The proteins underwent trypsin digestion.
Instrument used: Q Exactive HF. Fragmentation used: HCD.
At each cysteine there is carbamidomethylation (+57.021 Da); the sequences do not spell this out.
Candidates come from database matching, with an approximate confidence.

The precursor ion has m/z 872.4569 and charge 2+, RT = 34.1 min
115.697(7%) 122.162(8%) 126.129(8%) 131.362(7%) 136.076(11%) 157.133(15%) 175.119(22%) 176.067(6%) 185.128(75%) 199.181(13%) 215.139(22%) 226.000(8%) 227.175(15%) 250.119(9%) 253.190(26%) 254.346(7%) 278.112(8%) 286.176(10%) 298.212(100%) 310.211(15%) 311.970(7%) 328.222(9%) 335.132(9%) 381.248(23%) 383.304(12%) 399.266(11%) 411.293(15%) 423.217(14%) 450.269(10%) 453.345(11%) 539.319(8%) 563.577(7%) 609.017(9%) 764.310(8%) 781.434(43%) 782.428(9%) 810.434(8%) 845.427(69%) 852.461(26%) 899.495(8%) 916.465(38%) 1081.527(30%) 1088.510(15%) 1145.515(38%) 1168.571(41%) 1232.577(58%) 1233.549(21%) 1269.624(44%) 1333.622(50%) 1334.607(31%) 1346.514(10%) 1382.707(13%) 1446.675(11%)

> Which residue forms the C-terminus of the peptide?
Arginine [R].

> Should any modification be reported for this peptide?
Yes. Modification entry: oxidation on M13.

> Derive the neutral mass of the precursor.
From (m/z − 1.00728) × 2 we get 1742.899 Da.

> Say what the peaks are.
- y1, 175.119
- y8, 845.427
- y9, 916.465
- y11, 1088.510
- y12, 1145.515
- y13, 1232.577
- y14, 1333.622
- y15, 1446.675
- b2, 185.128
- b3, 298.212
- b4, 411.293
- b10, 899.495
- y8-CH4SO, 781.434
- y9-CH4SO, 852.461
- y13-CH4SO, 1168.571
- y15-CH4SO, 1382.707
- b9-H2O, 810.434
- a2, 157.133
- a4, 383.304
- int IL-CO, 199.181
- int LT, 215.139
- int IL, 227.175
- int ILT-H2O, 310.211
- int ILT, 328.222

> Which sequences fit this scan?
LAILTSGGDAPGM(ox)NAAIR
How sure: high
Lower-ranked matches: none

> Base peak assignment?
m/z 298.212 corresponds to b3, i.e. the first 3 residues (LAI), charge 1+.

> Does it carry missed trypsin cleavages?
The peptide contains none.